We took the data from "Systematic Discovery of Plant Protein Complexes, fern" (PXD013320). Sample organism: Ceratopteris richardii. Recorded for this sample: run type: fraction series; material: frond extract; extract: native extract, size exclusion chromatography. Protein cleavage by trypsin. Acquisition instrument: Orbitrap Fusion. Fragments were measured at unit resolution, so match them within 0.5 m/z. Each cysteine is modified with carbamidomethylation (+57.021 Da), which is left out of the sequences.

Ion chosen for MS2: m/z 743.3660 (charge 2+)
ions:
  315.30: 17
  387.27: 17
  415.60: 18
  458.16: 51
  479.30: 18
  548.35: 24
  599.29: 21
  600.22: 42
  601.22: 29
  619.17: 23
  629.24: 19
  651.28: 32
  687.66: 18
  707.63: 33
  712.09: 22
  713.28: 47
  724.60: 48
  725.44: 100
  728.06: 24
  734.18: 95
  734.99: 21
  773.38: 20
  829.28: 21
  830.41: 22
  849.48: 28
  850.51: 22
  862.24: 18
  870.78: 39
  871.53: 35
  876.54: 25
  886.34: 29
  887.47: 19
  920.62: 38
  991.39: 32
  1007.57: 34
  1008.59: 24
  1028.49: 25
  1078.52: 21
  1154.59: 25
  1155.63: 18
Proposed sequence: YDEASADYIAVLR [confident]
PTMs: none
Calculated monoisotopic mass: 1484.7147 Da
Precursor error: +1.8 ppm
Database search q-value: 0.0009
From protein: Tetratricopeptide repeat protein (KP509_10G022100, A0A8T2TXD6)
Protein positions: 267-279
Organism: Ceratopteris richardii
Measured neutral mass: 1484.717 Da
Assigned peaks: 387.27 = y3, 458.16 = y4, 479.30 = b4, 548.35 = b5-H2O, 619.17 = b6-H2O, 849.48 = y7, 920.62 = y8, 1007.57 = y9, 1008.59 = y9 M+1, 1028.49 = b9, 1078.52 = y10